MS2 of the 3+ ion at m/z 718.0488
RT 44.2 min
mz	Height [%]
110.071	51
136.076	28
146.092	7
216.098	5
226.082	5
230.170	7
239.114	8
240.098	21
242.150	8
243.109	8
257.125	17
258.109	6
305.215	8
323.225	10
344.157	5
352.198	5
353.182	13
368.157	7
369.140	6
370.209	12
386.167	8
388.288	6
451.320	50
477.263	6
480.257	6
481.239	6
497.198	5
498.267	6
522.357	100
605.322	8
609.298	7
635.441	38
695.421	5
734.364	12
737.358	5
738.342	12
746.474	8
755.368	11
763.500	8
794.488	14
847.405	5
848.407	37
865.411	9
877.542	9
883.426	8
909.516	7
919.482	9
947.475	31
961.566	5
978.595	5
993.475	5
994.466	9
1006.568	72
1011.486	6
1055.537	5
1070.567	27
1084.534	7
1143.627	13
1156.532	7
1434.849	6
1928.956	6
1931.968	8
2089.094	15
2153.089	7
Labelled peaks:
y1 451.32
y2 522.36
y3 635.44
y4 763.50
y5 877.54
y6 978.60
b2 257.13
b3 370.21
b4 498.27
b6 755.37
b7 883.43
b8 1011.49
y4-NH3 746.47
y6-NH3 961.57
b2-H2O 239.11
b2-NH3 240.10
b3-H2O 352.20
b3-NH3 353.18
b4-H2O 480.26
b4-NH3 481.24
b5-NH3 609.30
b6-H2O 737.36
b6-NH3 738.34
b7-H2O 865.41
b8-H2O 993.48
b8-NH3 994.47
b9-H2O 1156.53
int. TN 216.10
int. QL 242.15
int. NQ 243.11
int. QE 258.11
int. TNQ 344.16
int. QQE-H2O 368.16
int. QQE 386.17
Imm-Y 136.08
cleaved tag 305.22
Best hit: QQLQQEQQYTNQLAK[TMTpro]
Confidence: very strong, 99%
Other candidates: none
Modified residues: a TMTpro tag on K15 | Formula: C86[13C]7H151N25[15N]2O31 | Monoisotopic mass: 2151.1245 Da | Explained intensity: 55% | Bonds covered: 12 of 14 | Organism: Rattus norvegicus | Neutral mass: 2151.125 Da | Order taken from the database: Q5-E6

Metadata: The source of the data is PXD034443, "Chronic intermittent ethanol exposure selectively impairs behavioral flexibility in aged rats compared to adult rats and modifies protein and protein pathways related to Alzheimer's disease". The specimen is from Rattus norvegicus. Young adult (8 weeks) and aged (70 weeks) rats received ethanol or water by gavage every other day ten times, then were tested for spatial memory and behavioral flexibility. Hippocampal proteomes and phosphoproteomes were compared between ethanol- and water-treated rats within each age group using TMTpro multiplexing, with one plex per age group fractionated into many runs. Experimental condition: material: hippocampus; time: aged (70 weeks old at start); tmt mix: ethanol gavage and water gavage rats; fraction: 14. The proteins underwent trypsin digestion. The measurements were made on Q Exactive HF.